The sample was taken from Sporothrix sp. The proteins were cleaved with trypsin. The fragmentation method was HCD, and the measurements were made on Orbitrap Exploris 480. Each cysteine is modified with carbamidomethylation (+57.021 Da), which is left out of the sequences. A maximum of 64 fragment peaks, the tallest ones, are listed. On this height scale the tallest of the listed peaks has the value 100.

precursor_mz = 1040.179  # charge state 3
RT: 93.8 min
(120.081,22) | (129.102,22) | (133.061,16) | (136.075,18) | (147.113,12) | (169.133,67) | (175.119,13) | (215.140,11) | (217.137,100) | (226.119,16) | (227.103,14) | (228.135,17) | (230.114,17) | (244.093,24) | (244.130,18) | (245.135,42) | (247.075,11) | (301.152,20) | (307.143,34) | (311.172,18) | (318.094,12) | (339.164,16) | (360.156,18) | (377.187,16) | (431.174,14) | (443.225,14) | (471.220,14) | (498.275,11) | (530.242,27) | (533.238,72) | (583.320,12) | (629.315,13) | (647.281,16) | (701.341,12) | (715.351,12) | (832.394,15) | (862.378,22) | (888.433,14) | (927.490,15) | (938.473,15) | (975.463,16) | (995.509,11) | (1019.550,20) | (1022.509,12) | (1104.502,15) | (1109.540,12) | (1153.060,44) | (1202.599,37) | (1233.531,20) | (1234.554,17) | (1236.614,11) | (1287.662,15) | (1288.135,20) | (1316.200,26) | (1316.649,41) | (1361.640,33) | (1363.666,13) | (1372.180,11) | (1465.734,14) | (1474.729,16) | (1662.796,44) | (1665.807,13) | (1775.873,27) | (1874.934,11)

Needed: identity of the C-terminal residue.
Lysine, i.e. K.

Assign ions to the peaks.
  129.102 y1-H2O
  147.113 y1
  217.137 a2
  227.103 PE internal
  228.135 LN internal
  244.093 DQ internal
  245.135 b2
  247.075 MD internal
  307.143 y2
  318.094 SDD internal
  360.156 b3
  443.225 LNTN internal
  533.238 y4
  647.281 y5
  715.351 b7
  862.378 y7
  888.433 y15^2
  975.463 y8
  1104.502 y9
  1109.540 y19^2
  1153.060 y20^2
  1202.599 y21^2
  1233.531 y10
  1236.614 b23^2
  1287.662 y23^2
  1361.640 y11
  1474.729 y12
  1662.796 y14
  1775.873 y15
  1874.934 y16

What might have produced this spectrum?
IMDQGGLVSDDIVIGMIKEELNTNPECK, probability 99%

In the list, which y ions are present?
y1, y2, y4, y5, y7, y8, y9, y10, y11, y12, y14, y15, y16, y19, y20, y21 and y23.